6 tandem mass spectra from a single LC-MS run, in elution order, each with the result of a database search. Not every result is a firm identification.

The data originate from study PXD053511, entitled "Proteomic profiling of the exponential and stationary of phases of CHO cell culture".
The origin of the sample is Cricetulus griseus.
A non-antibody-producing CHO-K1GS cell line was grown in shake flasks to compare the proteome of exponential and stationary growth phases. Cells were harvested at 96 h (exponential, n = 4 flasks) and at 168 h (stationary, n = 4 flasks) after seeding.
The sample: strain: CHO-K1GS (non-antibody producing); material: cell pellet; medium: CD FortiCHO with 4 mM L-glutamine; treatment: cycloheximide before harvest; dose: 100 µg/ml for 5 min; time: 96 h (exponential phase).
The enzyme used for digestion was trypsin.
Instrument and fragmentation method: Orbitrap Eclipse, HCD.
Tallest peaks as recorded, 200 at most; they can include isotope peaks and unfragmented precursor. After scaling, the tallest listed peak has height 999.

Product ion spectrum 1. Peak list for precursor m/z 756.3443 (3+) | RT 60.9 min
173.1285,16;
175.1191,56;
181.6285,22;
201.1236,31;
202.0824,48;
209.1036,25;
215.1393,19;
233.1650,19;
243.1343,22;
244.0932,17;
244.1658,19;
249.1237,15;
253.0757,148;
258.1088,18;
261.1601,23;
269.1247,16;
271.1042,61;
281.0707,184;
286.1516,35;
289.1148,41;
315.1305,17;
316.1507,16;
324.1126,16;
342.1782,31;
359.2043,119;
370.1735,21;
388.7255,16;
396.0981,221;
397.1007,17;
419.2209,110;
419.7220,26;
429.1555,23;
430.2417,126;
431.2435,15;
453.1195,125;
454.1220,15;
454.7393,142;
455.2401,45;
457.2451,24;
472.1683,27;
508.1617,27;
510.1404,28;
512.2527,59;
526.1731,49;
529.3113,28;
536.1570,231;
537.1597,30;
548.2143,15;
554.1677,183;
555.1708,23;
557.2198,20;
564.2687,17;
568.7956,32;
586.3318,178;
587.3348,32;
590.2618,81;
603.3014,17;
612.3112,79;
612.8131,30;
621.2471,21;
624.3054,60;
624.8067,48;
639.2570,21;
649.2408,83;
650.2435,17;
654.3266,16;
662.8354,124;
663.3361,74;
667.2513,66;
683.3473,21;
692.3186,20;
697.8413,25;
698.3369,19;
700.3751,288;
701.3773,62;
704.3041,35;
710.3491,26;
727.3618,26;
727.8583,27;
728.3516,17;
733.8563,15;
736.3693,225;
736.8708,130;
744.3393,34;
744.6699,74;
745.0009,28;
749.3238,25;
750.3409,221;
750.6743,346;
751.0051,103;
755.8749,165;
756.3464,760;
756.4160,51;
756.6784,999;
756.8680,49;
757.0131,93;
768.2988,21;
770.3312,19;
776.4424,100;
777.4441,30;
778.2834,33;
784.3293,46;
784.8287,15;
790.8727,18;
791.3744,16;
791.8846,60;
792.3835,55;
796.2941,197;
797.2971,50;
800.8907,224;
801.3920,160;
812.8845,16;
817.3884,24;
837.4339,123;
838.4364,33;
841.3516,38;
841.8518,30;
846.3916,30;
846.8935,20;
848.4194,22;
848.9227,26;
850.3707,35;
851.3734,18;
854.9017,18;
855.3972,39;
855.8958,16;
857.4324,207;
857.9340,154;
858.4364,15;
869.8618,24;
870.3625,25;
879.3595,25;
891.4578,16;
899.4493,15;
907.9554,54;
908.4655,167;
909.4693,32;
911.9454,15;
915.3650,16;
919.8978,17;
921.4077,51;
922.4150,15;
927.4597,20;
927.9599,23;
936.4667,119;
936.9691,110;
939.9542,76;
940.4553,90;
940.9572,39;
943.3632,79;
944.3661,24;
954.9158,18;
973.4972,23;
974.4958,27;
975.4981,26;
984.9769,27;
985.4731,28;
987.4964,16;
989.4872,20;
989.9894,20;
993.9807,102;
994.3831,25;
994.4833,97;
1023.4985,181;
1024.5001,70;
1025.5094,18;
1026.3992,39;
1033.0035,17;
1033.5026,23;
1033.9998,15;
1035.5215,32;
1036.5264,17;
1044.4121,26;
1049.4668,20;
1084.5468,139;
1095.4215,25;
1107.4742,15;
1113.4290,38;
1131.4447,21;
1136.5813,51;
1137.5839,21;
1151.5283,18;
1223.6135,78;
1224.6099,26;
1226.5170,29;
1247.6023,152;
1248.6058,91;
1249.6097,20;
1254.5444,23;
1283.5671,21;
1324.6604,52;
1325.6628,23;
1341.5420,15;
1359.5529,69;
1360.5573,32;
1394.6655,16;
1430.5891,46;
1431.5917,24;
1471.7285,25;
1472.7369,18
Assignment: C[+39.9949]HDGTLEFTSIDAHNGVAPSR
P(correct): 75%
Peak labels:
173.1285 internal-SI-28
175.1191 y1
201.1236 internal-SI
209.1036 internal-AH
215.1393 internal-TL
243.1343 internal-LE
249.1237 internal-FT
253.0757 a2
281.0707 b2
316.1507 internal-SID
342.1782 y3-17
359.2043 y3
396.0981 b3
397.1007 b3 M+1
419.2209 y8^2+
419.7220 y8^2+ M+1
430.2417 y4
431.2435 y4 M+1
453.1195 b4
454.1220 b4 M+1
454.7393 y9^2+
455.2401 y9^2+ M+1
512.2527 y10^2+
526.1731 a5
529.3113 y5
536.1570 b5-18
537.1597 b5-18 M+1
554.1677 b5
555.1708 b5 M+1
557.2198 b10-18^2+
568.7956 y11^2+
586.3318 y6
587.3348 y6 M+1
603.3014 y12-18^2+
612.3112 y12^2+
612.8131 y12^2+ M+1
639.2570 a6
649.2408 b6-18
650.2435 b6-18 M+1
654.3266 y13-17^2+
662.8354 y13^2+
663.3361 y13^2+ M+1
667.2513 b6
683.3473 y7-17
700.3751 y7
701.3773 y7 M+1
727.3618 y14-18^2+
727.8583 y14-17^2+
736.3693 y14^2+
736.8708 y14^2+ M+1
750.3409 precursor-18^3+
750.6743 precursor-17^3+
751.0051 precursor-17^3+ M+1
756.3464 precursor^3+
756.6784 precursor^3+ M+1
757.0131 precursor^3+ M+2
768.2988 a7
778.2834 b7-18
784.3293 b14^2+
784.8287 b14^2+ M+1
791.8846 y15-18^2+
792.3835 y15-18^2+ M+1
796.2941 b7
797.2971 b7 M+1
800.8907 y15^2+
801.3920 y15^2+ M+1
837.4339 y8
838.4364 y8 M+1
841.3516 b15^2+
841.8518 b15^2+ M+1
848.4194 y16-18^2+
848.9227 y16-17^2+
857.4324 y16^2+
857.9340 y16^2+ M+1
858.4364 y16^2+ M+2
869.8618 b16^2+
870.3625 b16^2+ M+1
899.4493 y17-17^2+
907.9554 y17^2+
908.4655 y9
909.4693 y9 M+1
915.3650 a8
927.4597 y18-18^2+
927.9599 y18-18^2+ M+1
936.4667 y18^2+
936.9691 y18^2+ M+1
943.3632 b8
944.3661 b8 M+1
954.9158 b18^2+
984.9769 y19-18^2+
985.4731 y19-18^2+ M+1
993.9807 y19^2+
994.4833 y19^2+ M+1
1023.4985 y10
1024.5001 y10 M+1
1025.5094 y10 M+2
1026.3992 b9-18
1044.4121 b9
1113.4290 b10-18
1131.4447 b10
1136.5813 y11
1137.5839 y11 M+1
1223.6135 y12
1224.6099 y12 M+1
1226.5170 b11-18
1324.6604 y13
1325.6628 y13 M+1
1341.5420 b12-18
1359.5529 b12
1360.5573 b12 M+1
1430.5891 b13
1431.5917 b13 M+1
1471.7285 y14
1472.7369 y14 M+1

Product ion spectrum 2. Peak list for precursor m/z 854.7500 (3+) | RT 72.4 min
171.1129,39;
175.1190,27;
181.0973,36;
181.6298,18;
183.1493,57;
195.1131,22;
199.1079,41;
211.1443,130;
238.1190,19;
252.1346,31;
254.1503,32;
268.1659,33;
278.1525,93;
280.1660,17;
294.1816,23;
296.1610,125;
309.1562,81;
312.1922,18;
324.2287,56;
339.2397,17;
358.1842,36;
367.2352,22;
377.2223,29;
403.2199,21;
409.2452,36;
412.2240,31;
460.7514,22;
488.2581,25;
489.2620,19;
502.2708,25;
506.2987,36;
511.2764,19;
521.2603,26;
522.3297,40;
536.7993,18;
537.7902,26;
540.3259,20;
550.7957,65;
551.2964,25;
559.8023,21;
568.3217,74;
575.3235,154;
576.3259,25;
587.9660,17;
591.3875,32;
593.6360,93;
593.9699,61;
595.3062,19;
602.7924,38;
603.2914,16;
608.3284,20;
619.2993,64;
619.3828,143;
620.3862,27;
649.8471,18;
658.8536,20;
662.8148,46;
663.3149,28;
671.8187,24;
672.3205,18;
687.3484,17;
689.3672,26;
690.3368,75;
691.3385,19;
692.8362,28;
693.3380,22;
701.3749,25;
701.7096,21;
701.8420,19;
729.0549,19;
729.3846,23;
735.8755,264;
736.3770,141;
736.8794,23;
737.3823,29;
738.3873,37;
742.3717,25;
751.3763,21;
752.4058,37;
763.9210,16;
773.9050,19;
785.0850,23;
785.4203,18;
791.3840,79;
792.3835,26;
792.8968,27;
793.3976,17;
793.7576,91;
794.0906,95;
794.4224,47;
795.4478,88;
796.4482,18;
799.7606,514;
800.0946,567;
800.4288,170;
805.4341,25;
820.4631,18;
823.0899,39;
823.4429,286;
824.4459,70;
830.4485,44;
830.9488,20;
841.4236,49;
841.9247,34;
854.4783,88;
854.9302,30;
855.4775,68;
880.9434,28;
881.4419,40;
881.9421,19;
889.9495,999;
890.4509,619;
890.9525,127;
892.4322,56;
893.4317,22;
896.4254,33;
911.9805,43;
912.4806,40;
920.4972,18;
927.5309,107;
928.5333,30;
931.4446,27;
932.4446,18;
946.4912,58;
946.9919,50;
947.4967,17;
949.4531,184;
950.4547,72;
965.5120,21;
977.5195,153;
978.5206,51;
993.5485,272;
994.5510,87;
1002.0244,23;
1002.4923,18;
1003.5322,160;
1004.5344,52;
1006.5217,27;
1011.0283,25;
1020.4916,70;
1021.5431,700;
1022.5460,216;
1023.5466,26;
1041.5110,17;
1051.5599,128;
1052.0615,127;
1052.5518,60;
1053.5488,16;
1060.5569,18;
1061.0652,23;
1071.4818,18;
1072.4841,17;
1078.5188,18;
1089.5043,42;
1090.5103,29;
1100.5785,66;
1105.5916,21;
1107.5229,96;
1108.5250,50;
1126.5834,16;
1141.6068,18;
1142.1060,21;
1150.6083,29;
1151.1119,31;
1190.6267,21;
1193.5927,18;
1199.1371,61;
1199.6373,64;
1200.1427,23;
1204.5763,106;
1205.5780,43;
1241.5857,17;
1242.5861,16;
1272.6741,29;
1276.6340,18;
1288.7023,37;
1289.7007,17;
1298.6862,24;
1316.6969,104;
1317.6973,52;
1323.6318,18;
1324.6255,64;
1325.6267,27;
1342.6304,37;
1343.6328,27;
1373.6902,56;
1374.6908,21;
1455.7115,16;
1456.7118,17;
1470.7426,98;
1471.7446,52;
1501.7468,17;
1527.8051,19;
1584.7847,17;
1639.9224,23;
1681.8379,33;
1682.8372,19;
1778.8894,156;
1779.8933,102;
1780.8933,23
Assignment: GPVLN[+0.9840]GHSISDYTLSAGTTAMNAQR
P(correct): 80%
Peak labels:
175.1190 y1
254.1503 b3
339.2397 a4
367.2352 b4
488.2581 y4
619.2993 y5
662.8148 b13-18^2+
663.3149 b13-18^2+ M+1
671.8187 b13^2+
672.3205 b13^2+ M+1
690.3368 y6
691.3385 y6 M+1
791.3840 y7
792.3835 y7 M+1
892.4322 y8
893.4317 y8 M+1
931.4446 y9-18
932.4446 y9-18 M+1
949.4531 y9
950.4547 y9 M+1
1020.4916 y10
1078.5188 b11
1089.5043 y11-18
1090.5103 y11-18 M+1
1107.5229 y11
1108.5250 y11 M+1
1204.5763 y23^2+
1241.5857 b12
1242.5861 b12 M+1
1324.6255 b13-18
1325.6267 b13-18 M+1
1342.6304 b13
1343.6328 b13 M+1
1455.7115 b14
1456.7118 b14 M+1

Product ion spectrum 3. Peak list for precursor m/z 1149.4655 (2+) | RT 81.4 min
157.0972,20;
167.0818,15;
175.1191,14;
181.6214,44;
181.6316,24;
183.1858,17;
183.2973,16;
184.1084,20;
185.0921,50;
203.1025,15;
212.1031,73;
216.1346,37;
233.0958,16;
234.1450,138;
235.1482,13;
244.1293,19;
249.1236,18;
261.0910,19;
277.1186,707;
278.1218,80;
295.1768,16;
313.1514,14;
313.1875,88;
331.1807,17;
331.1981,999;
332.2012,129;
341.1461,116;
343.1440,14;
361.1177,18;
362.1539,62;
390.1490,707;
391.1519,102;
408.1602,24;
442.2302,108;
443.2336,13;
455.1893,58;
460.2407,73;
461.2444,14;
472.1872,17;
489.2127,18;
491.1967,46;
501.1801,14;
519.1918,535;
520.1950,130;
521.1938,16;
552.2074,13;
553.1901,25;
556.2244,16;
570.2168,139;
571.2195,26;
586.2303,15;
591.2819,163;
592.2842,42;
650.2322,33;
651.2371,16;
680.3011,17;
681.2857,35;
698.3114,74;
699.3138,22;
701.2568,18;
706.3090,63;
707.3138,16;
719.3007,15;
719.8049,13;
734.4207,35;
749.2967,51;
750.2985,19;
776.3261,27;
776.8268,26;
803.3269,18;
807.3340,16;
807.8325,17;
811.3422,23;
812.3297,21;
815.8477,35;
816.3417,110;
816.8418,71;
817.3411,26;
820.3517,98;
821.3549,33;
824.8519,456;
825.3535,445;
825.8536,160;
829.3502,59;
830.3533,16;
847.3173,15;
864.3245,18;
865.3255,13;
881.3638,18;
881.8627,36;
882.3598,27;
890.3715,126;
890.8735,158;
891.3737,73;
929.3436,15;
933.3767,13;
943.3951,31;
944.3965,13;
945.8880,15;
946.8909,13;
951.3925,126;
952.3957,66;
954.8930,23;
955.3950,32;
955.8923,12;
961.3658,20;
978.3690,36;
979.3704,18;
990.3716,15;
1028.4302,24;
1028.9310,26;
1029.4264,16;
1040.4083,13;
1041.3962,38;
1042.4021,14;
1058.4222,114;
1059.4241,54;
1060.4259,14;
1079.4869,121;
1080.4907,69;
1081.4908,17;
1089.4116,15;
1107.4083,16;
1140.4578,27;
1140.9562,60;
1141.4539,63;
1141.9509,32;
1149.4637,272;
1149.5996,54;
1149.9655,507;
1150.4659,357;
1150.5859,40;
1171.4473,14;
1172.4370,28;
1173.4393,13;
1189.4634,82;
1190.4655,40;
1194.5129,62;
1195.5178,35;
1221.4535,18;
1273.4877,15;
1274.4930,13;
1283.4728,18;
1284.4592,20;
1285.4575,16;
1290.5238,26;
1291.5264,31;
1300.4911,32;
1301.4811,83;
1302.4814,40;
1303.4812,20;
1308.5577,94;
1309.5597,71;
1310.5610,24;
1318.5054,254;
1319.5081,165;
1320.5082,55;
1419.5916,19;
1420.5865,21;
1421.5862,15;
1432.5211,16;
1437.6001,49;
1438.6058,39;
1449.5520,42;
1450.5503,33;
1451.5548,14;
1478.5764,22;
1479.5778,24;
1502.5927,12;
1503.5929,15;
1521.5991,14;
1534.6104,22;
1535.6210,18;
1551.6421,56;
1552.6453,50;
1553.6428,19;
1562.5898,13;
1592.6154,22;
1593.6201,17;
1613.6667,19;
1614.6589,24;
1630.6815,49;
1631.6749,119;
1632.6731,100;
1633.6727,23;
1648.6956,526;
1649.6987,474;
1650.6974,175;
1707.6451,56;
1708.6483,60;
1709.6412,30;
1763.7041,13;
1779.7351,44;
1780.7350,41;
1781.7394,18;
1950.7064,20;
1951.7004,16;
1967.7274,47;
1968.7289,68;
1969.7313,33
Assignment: C[+39.9949]VFEMPNENDKMNDMEPSK
P(correct): 75%
Peak labels:
157.0972 internal-PS-28
167.0818 internal-PS-18
184.1084 internal-PN-28
185.0921 internal-PS
212.1031 internal-PN
216.1346 y2-18
233.0958 internal-EM-28
234.1450 y2
235.1482 y2 M+1
244.1293 internal-DK
249.1236 internal-FE-28
261.0910 internal-EM
277.1186 internal-FE
278.1218 internal-FE M+1
313.1875 y3-18
331.1981 y3
332.2012 y3 M+1
341.1461 internal-PNE
343.1440 internal-MPN
361.1177 internal-MND
362.1539 a3
390.1490 b3
391.1519 b3 M+1
408.1602 internal-FEM
442.2302 y4-18
443.2336 y4-18 M+1
455.1893 internal-PNEN
460.2407 y4
461.2444 y4 M+1
472.1872 internal-EMPN
489.2127 internal-NDKM
491.1967 a4
501.1801 b4-18
519.1918 b4
520.1950 b4 M+1
521.1938 b4 M+2
570.2168 internal-PNEND
571.2195 internal-PNEND M+1
591.2819 y5
592.2842 y5 M+1
650.2322 b5
651.2371 b5 M+1
698.3114 internal-PNENDK
699.3138 internal-PNENDK M+1
706.3090 y6
707.3138 y6 M+1
719.3007 y12^2+
719.8049 y12^2+ M+1
776.3261 y13^2+
776.8268 y13^2+ M+1
803.3269 y7-17
815.8477 y14-18^2+
816.3417 y14-17^2+
816.8418 y14-17^2+ M+1
817.3411 y14-17^2+ M+2
820.3517 y7
821.3549 y7 M+1
824.8519 y14^2+
825.3535 y14^2+ M+1
825.8536 y14^2+ M+2
881.3638 y15-18^2+
881.8627 y15-17^2+
882.3598 y15-17^2+ M+1
890.3715 y15^2+
890.8735 y15^2+ M+1
891.3737 y15^2+ M+2
933.3767 y8-18
945.8880 y16-18^2+
951.3925 y8
952.3957 y8 M+1
954.8930 y16^2+
955.3950 y16^2+ M+1
955.8923 y16^2+ M+2
990.3716 b8
1028.4302 y17^2+
1028.9310 y17^2+ M+1
1029.4264 y17^2+ M+2
1079.4869 y9
1080.4907 y9 M+1
1081.4908 y9 M+2
1140.4578 precursor-18^2+
1140.9562 precursor-17^2+
1141.4539 precursor-17^2+ M+1
1141.9509 precursor-17^2+ M+2
1149.4637 precursor^2+
1149.9655 precursor^2+ M+1
1150.4659 precursor^2+ M+2
1194.5129 y10
1195.5178 y10 M+1
1291.5264 y11-17
1308.5577 y11
1309.5597 y11 M+1
1310.5610 y11 M+2
1419.5916 y12-18
1420.5865 y12-18 M+1
1421.5862 y12-18 M+2
1437.6001 y12
1438.6058 y12 M+1
1478.5764 b12
1479.5778 b12 M+1
1534.6104 y13-17
1535.6210 y13-17 M+1
1551.6421 y13
1552.6453 y13 M+1
1553.6428 y13 M+2
1592.6154 b13
1593.6201 b13 M+1
1630.6815 y14-18
1631.6749 y14-17
1632.6731 y14-17 M+1
1633.6727 y14-17 M+2
1648.6956 y14
1649.6987 y14 M+1
1650.6974 y14 M+2
1707.6451 b14
1708.6483 b14 M+1
1709.6412 b14 M+2
1779.7351 y15
1780.7350 y15 M+1
1781.7394 y15 M+2
1950.7064 b16-17
1951.7004 b16-17 M+1
1967.7274 b16
1968.7289 b16 M+1
1969.7313 b16 M+2

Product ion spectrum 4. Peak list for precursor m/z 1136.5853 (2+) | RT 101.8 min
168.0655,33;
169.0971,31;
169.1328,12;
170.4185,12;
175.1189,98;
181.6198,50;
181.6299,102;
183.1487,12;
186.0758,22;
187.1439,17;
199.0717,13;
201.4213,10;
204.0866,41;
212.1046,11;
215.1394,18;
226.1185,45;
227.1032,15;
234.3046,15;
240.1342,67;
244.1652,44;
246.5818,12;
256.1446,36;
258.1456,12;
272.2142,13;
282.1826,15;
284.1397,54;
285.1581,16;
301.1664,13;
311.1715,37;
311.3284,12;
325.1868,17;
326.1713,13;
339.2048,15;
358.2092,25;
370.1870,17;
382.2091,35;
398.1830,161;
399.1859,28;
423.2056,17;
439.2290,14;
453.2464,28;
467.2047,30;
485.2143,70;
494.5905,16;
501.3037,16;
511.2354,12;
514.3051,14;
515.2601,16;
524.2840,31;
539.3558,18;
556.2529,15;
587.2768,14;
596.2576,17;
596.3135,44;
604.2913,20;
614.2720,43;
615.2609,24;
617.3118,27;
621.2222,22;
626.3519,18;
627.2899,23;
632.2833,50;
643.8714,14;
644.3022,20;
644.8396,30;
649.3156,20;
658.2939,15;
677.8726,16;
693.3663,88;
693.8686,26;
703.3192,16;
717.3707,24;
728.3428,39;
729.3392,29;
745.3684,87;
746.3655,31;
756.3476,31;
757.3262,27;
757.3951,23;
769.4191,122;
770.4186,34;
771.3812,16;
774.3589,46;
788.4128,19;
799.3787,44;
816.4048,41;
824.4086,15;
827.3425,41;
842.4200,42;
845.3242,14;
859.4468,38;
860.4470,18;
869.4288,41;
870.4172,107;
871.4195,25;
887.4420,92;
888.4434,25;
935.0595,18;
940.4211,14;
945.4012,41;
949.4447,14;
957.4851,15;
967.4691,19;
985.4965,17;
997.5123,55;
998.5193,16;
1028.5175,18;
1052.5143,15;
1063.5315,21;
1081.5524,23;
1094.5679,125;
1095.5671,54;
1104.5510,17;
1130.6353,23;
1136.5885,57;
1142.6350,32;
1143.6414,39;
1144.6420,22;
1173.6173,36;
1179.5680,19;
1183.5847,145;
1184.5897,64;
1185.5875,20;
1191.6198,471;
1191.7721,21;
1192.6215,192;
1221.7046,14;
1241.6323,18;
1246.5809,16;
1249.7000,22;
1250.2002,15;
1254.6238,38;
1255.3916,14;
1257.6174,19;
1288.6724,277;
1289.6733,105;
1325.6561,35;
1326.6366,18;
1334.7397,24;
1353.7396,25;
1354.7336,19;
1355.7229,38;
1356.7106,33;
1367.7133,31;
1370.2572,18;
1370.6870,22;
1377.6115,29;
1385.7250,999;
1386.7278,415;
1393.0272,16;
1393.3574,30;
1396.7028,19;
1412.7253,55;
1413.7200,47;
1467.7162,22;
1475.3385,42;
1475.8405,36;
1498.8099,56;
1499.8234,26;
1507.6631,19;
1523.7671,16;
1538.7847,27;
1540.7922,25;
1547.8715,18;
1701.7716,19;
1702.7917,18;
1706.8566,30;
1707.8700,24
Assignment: AAPWNSFLPPPPPMPGSGLGPGK
P(correct): 90%
Modified residues: none; Calculated mass: 2271.1510 Da
Peak labels:
169.0971 internal-AP
212.1046 internal-GPG
240.1342 b3
256.1446 internal-PW-28
258.1456 internal-SGL
284.1397 internal-PW
325.1868 internal-GLGP
358.2092 y4
398.1830 internal-PWN
399.1859 internal-PWN M+1
423.2056 internal-PPPM
485.2143 internal-PWNS
596.3135 y13^2+
617.3118 internal-PPPPPM
627.2899 b6
632.2833 internal-PWNSF
644.8396 y14^2+
693.3663 y15^2+
693.8686 y15^2+ M+1
745.3684 internal-PWNSFL
746.3655 a7
756.3476 b7-18
757.3262 b7-17
769.4191 y9
770.4186 y9 M+1
774.3589 b7
859.4468 a8
860.4470 a8 M+1
869.4288 b8-18
870.4172 b8-17
871.4195 b8-17 M+1
887.4420 b8
888.4434 b8 M+1
967.4691 b9-17
997.5123 y11
998.5193 y11 M+1
1063.5315 b10-18
1081.5524 b10
1094.5679 y12
1095.5671 y12 M+1
1136.5885 precursor^2+
1173.6173 y13-18
1191.6198 y13
1192.6215 y13 M+1
1288.6724 y14
1289.6733 y14 M+1
1367.7133 y15-18
1385.7250 y15
1386.7278 y15 M+1
1498.8099 y16
1499.8234 y16 M+1

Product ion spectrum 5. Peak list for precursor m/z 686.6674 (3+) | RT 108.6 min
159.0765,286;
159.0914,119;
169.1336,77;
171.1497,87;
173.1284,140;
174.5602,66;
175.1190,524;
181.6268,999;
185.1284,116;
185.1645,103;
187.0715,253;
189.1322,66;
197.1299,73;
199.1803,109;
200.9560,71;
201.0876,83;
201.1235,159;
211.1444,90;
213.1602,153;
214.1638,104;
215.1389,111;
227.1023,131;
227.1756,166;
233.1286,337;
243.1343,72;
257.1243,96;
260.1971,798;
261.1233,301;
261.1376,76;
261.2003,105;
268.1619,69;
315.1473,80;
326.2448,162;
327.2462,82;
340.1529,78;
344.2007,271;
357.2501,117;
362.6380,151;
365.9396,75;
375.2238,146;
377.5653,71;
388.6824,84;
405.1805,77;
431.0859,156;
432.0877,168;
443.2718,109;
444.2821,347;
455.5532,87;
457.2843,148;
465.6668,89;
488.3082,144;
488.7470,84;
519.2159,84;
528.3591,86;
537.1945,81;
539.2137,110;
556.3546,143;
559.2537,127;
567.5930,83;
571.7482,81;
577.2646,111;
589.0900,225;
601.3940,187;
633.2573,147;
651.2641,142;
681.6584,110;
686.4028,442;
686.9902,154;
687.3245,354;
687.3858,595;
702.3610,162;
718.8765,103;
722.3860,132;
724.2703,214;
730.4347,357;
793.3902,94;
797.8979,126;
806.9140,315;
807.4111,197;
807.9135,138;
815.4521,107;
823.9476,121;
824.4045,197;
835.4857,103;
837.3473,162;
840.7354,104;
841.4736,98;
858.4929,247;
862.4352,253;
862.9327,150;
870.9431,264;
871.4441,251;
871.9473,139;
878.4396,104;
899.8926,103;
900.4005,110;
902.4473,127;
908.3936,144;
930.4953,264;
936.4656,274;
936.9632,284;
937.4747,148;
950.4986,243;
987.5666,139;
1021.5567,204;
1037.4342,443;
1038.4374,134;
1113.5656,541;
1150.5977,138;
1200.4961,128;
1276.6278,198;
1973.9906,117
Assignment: no confident match

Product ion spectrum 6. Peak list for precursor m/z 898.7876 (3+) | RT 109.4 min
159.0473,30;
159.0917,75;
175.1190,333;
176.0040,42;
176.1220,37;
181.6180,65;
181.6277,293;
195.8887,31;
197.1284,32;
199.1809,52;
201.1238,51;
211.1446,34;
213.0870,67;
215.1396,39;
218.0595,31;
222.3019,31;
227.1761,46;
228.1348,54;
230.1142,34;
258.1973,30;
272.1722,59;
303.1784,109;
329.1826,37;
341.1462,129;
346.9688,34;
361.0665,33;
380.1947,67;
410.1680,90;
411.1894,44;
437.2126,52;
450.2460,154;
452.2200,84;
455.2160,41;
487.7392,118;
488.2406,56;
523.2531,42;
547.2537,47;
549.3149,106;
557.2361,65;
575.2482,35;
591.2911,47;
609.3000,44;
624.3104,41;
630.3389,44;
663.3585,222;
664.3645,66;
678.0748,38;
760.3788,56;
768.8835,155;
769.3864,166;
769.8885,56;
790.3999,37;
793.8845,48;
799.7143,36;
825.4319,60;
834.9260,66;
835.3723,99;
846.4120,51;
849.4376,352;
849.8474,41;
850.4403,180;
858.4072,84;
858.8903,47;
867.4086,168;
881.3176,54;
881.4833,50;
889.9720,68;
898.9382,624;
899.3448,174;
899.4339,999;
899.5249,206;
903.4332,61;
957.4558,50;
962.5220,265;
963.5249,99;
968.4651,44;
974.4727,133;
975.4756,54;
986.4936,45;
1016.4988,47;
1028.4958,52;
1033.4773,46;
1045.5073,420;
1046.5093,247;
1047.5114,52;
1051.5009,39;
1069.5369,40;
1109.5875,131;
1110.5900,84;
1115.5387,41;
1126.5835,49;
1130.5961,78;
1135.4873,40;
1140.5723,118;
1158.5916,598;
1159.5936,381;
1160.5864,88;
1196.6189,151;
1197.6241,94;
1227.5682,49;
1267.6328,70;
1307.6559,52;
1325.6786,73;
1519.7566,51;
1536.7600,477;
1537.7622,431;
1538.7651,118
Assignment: PGPGAGPGPSAGAALPDQSFLWNVFQR
P(correct): 99%
Modified residues: none; Calculated mass: 2693.3350 Da
Peak labels:
159.0917 Imm-W
175.1190 y1
176.1220 y1 M+1
211.1446 internal-LP
213.0870 internal-PD
303.1784 y2
341.1462 internal-PDQ
380.1947 b5
437.2126 b6
450.2460 y3
549.3149 y4
575.2482 internal-PDQSF
591.2911 b8
663.3585 y5
664.3645 y5 M+1
768.8835 y12^2+
769.3864 y12^2+ M+1
769.8885 y12^2+ M+2
825.4319 y13^2+
846.4120 b11
849.4376 y6
850.4403 y6 M+1
903.4332 b12
962.5220 y7
963.5249 y7 M+1
974.4727 b13
975.4756 b13 M+1
1045.5073 b14
1046.5093 b14 M+1
1047.5114 b14 M+2
1109.5875 y8
1110.5900 y8 M+1
1130.5961 a15
1140.5723 b15-18
1158.5916 b15
1159.5936 b15 M+1
1196.6189 y9
1197.6241 y9 M+1
1307.6559 y10-17
1536.7600 y12
1537.7622 y12 M+1
1538.7651 y12 M+2